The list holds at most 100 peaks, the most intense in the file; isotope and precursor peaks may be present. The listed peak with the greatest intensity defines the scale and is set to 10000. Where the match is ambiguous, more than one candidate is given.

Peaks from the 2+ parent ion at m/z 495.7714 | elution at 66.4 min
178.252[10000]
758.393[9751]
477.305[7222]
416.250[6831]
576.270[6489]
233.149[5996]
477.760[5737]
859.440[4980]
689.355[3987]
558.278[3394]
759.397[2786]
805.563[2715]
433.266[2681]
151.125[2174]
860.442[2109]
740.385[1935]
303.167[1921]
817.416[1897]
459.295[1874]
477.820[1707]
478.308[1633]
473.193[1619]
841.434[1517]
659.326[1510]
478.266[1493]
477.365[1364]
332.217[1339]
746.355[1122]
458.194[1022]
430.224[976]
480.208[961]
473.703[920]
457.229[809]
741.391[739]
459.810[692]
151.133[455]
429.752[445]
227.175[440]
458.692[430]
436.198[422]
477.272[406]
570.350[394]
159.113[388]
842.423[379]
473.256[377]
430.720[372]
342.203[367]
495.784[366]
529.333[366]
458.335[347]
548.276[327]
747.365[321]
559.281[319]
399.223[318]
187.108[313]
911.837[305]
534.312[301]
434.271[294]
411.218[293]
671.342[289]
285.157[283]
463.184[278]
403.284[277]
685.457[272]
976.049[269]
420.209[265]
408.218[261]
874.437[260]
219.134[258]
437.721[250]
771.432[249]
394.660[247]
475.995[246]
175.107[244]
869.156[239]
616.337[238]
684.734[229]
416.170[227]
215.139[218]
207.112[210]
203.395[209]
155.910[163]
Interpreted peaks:
m/z 233.149: y2
m/z 332.217: y3
m/z 433.266: y4
m/z 534.312: y5
m/z 227.175: b2
m/z 342.203: b3
m/z 457.229: b4
m/z 558.278: b5
m/z 659.326: b6
m/z 758.393: b7
m/z 859.440: b8
m/z 215.139: y2-H2O
m/z 746.355: y7-H2O
m/z 740.385: b7-H2O
m/z 841.434: b8-H2O
m/z 434.271: y4 iso1
m/z 559.281: b5 iso1
m/z 741.391: b7-H2O iso1
m/z 747.365: y7-H2O iso1
m/z 759.397: b7 iso1
m/z 860.442: b8 iso1
ID: LLDDTTVTL (prob. 0.99)
Molecular formula: C43H75N9O17 | Calculated mass: 989.5281 Da | Precursor error: +0.2 ppm | Intensity explained: 36% | Cleavages seen: 7 of 8 | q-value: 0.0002 | Source protein: TBC domain-containing protein kinase-like protein (TBCK, Q8TEA7) | Protein positions: 375-383 | Observed mass: 989.528 Da | Stretches of unproven order: none
Looks chimeric with: SVM(+15.99)ELLQGV, 2+, precursor 496.26. Ions: y2 175.107, b2 187.108, y3 303.167, y4 416.250, b4 463.184, y5 529.333, b5 576.270, b6 689.355, b7 817.416, b8 874.437

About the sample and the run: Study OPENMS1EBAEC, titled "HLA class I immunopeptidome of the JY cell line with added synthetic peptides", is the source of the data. The material is from Homo sapiens. Recorded for this sample: strain: JY cell line. Note that the peptides were measured with no protease digestion. The method of fragmentation was CID.